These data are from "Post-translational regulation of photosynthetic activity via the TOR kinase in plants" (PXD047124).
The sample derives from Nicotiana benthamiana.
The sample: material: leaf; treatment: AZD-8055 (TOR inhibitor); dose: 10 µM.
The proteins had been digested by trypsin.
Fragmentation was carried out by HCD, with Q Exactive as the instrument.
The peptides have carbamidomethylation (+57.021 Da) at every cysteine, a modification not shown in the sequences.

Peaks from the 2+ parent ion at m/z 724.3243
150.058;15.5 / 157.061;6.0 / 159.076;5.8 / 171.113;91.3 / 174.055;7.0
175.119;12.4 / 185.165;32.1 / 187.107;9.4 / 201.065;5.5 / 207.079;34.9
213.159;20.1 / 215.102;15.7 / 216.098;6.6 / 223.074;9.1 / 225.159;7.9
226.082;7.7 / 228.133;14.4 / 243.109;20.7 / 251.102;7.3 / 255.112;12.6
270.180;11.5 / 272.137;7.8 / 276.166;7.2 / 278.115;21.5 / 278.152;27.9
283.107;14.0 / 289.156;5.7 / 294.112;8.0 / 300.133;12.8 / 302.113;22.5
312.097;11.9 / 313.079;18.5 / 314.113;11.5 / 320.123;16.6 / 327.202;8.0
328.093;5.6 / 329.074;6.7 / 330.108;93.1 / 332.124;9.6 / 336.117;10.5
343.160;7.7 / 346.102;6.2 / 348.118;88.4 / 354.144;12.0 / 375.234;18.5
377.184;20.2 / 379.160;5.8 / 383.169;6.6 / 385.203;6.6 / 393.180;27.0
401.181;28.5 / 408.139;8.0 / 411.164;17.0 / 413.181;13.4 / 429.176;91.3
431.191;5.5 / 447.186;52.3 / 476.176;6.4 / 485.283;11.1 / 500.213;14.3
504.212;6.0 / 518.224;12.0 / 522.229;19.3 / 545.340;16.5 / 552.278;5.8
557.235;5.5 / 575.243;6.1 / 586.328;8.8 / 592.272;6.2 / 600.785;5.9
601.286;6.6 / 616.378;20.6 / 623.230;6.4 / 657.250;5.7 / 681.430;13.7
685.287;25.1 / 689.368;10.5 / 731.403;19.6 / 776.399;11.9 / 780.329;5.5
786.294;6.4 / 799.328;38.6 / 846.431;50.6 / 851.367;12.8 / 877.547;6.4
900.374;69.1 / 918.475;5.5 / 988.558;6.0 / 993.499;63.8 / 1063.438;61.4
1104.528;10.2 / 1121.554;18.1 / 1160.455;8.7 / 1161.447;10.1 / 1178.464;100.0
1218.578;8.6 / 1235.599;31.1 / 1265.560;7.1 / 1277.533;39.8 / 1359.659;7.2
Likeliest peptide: GIVDYTNYEDMK, 99%
PTMs: none
Error: +0.2 ppm
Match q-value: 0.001
Observed mass: 1446.634 Da
Order not fixed by the main ion series: G1-I2, Y8-E9, M11-K12
Identified fragments:
b2+: 171.11
b3+: 270.18
y2+: 278.15
int(YTN): 379.16
b4+: 385.20
y3+: 393.18
int(YED): 408.14
y4-H2O+: 504.21
y5+: 685.29
y6+: 799.33
y7+: 900.37
y8+: 1063.44
y9-H2O+: 1160.46
y9-NH3+: 1161.45
y9+: 1178.46
y10+: 1277.53